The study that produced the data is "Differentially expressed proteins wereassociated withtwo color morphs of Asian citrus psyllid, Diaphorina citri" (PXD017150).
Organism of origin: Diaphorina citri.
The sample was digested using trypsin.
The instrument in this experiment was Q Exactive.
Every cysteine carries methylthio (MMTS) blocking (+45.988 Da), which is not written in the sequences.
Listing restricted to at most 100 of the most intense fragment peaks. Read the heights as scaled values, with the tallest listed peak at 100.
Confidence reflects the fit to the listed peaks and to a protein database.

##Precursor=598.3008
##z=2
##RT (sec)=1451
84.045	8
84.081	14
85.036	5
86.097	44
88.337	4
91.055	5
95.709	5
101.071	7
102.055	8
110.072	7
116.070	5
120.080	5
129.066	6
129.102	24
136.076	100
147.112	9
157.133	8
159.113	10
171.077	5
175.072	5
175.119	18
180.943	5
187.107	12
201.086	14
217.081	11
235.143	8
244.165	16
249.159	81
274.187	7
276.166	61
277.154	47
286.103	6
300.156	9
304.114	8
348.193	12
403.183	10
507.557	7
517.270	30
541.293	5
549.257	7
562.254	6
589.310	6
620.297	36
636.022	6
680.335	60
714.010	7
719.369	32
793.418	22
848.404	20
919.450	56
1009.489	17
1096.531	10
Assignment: YLAEVATGDTR
How sure: 0.99
Alternative assignments: none close
Mods: none | Formula: C51H82N14O19 | Precursor mass error: -0.9 ppm | Matched intensity: 60% | Bond coverage: 7 of 10 | From protein: 14-3-3 protein zeta (LOC103519225, A0A1S4ENF6) | Organism: Diaphorina citri | Precursor neutral mass: 1194.587 Da
Peak labels: 136.076 = immonium Y, 249.159 = a2, 276.166 = y2, 919.450 = y9, 277.154 = b2, 86.097 = immonium L/I, 620.297 = y6, 719.369 = y7, 848.404 = y8, 175.119 = y1, 201.086 = AE internal, 348.193 = b3, 217.081 = DT internal, 300.156 = AEV internal, 84.045 = immonium E-18, 102.055 = immonium E, 549.257 = y5